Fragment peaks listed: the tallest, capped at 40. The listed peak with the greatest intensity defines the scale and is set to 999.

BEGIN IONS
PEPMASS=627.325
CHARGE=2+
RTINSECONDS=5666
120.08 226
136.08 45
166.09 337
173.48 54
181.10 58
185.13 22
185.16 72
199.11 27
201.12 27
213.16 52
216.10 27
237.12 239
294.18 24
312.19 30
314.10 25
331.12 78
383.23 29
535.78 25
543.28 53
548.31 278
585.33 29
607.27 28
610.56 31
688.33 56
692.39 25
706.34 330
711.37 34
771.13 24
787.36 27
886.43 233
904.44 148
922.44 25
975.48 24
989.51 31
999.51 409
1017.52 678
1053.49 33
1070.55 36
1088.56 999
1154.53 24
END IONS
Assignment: VLSQDYPTLAF (prob. 99%)
PTMs: none
Elemental formula: C59H88N12O18
Calculated mass: 1252.6340 Da
Share of listed intensity explained: 92%
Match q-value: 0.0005
From protein: Nucleolar GTP-binding protein 2 (GNL2, Q13823)
Location: 271-281
Species: Homo sapiens
Precursor neutral mass: 1252.635 Da
Order not shown by the fragments: V1-L2, S3-D5, P7-T8
Labelled peaks:
1088.56,b10+
1017.52,b9+
999.51,b9-H2O+
166.09,y1+
706.34,b6+
548.31,y5+
237.12,y2+
886.43,b8-H2O+
120.08,immonium F
904.44,b8+
331.12,internal SQD
185.16,a2+
181.10,internal PT-H2O
688.33,b6-H2O+
543.28,b5+
213.16,b2+
136.08,immonium Y
1070.55,b10-H2O+
711.37,y6+
312.19,internal PTL
383.23,internal PTLA
201.12,internal LS
216.10,internal SQ
199.11,internal PT
294.18,internal PTL-H2O
185.13,internal LA

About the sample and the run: Species: Homo sapiens. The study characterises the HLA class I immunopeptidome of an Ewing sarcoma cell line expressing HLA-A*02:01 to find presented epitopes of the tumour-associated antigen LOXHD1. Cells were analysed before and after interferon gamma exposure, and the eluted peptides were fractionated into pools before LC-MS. Sample conditions: run type: fraction series; strain: SK-N-MC expressing HLA-A*02:01; material: cells; health: Ewing sarcoma; treatment: untreated; extract: HLA class I peptides (bb7.2 immunoprecipitation); fraction: 9. Was there a digestion step? No, the peptides were measured without protease treatment. The mass spectrometer was Orbitrap Fusion.